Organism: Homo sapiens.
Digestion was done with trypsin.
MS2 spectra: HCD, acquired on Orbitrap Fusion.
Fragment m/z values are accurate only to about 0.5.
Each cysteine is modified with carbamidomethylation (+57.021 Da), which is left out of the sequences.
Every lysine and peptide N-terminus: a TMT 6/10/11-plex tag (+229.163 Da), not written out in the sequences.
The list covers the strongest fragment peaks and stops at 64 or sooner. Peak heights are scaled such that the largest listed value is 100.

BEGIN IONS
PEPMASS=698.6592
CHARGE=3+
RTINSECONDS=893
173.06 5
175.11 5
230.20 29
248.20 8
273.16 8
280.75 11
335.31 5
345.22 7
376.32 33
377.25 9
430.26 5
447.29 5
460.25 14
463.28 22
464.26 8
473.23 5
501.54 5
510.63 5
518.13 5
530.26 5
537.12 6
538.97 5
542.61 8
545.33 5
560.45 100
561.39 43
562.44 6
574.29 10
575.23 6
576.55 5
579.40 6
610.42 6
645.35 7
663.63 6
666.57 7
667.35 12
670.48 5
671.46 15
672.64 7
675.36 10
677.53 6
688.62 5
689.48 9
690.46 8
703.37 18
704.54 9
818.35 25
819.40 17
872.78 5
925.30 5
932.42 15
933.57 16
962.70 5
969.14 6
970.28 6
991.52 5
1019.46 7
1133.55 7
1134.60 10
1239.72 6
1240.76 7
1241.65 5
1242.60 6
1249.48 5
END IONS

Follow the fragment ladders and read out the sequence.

The precursor m/z of 698.6592 at charge 3+ translates to a neutral mass of 2092.956 Da.

y ladder, starting at 19.018 for water plus a proton, read from the C-terminus:
y1 376.32: +357.30 = K(+229.16)
y2 463.28: +86.96 = S
y3 560.45: +97.17 = P
Mass difference, last y ion to MH+: 1533.51 = a gap of unknown composition

Series: b; read from: N-terminus; start: a proton (1.007):
b1 345.22: +344.21 = D with the terminal +229.16
b2 460.25: +115.03 = D
b3 574.29: +114.04 = N
b4 703.37: +129.08 = E
b5 818.35: +114.98 = D
b6 932.42: +114.07 = N
b7 1019.46: +87.04 = S
b8 1133.55: +114.09 = N

Between the cleavages of b 1133.55 and y 560.45, by the precursor mass: 400.97 = a gap of unknown composition

Sequence with mass gaps: DDNEDNSN[400.97 Da]PSK.

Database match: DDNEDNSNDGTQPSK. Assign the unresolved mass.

DGTQ weighs 401.155, for the gap of 400.97.
Its calculated mass is 2092.955 Da, and the precursor gives 2092.956.

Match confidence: very high, 99%
Assigned peaks: 280.75 is y3++ | 345.22 is b1+ | 376.32 is y1+ | 377.25 is y1+ iso1 | 460.25 is b2+ | 463.28 is y2+ | 464.26 is y2+ iso1 | 560.45 is y3+ | 561.39 is y3+ iso1 | 574.29 is b3+ | 670.48 is y4-H2O+ | 671.46 is y4-NH3+ | 672.64 is y4-NH3+ iso1 | 675.36 is a4+ | 703.37 is b4+ | 704.54 is b4+ iso1 | 818.35 is b5+ | 819.40 is b5+ iso1 | 932.42 is b6+ | 1019.46 is b7+ | 1133.55 is b8+